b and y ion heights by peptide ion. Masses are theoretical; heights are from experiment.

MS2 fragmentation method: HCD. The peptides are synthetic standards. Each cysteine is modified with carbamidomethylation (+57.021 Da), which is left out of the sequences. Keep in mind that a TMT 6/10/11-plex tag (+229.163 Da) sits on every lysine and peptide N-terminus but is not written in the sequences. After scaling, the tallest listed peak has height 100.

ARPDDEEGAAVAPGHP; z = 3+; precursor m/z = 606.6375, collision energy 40
116.071(6%) y1
253.130(4%) y2
310.151(5%) y3
335.198(10%) b4^2+
392.711(14%) b5^2+
407.204(5%) y4
457.232(3%) b6^2+
457.308(2%) b2
478.241(1%) y5
521.754(5%) b7^2+
550.265(13%) b8^2+
585.783(51%) b9^2+
621.302(100%) b10^2+
669.388(3%) b4
670.836(35%) b11^2+
706.354(16%) b12^2+
783.391(2%) b14^2+
784.415(4%) b5
1042.500(1%) b7
1099.522(1%) b8
1170.559(4%) b9
1241.596(12%) b10
1340.664(2%) b11
1411.702(2%) b12

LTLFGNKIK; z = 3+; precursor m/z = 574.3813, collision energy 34
343.254(45%) b1
376.276(53%) y1
423.812(9%) y3^2+
444.302(17%) b2
480.834(7%) y4^2+
489.360(36%) y2
509.345(25%) y5^2+
557.386(23%) b3
582.879(44%) y6^2+
616.892(35%) b7^2+
639.421(36%) y7^2+
673.434(22%) b8^2+
689.945(100%) y8^2+
704.454(13%) b4
761.476(9%) b5
1017.682(5%) y5

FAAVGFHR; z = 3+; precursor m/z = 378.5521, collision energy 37
156.593(7%) y2^2+
175.119(35%) y1
230.127(4%) y3^2+
258.638(3%) y4^2+
312.178(19%) y2
377.239(47%) b1
448.276(100%) b2
459.246(9%) y3
516.268(50%) y4
519.313(62%) b3
615.336(7%) y5
618.381(3%) b4
675.403(3%) b5
686.373(1%) y6

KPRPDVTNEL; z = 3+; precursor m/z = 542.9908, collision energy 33
132.102(30%) y1
261.145(4%) y2
294.218(7%) b1^2+
375.187(2%) y3
420.795(5%) b3^2+
526.834(32%) b5^2+
576.369(12%) b6^2+
587.428(4%) b1
626.893(27%) b7^2+
683.914(100%) b8^2+
748.435(96%) b9^2+
1040.537(2%) y9

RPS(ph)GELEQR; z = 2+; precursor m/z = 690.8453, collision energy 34
175.119(37%) y1
303.178(96%) y2
386.271(100%) b1
545.304(23%) y4
674.347(10%) y5
731.368(24%) y6
836.386(4%) b5
995.419(6%) y8
1078.513(6%) b7

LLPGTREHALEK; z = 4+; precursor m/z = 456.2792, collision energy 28
309.705(13%) y3^2+
343.254(11%) b1
345.223(2%) y4^2+
376.276(50%) y1
378.559(65%) b8^3+
402.238(50%) b9^3+
434.284(2%) b6^2+
439.933(19%) b10^3+
482.947(18%) b11^3+
493.954(1%) y11^3+
498.806(14%) b7^2+
505.318(100%) y2
556.325(4%) y7^2+
567.335(100%) b8^2+
602.854(74%) b9^2+
606.849(1%) y8^2+
618.402(22%) y3
635.359(5%) y9^2+
659.396(4%) b10^2+
683.886(5%) y10^2+
689.440(2%) y4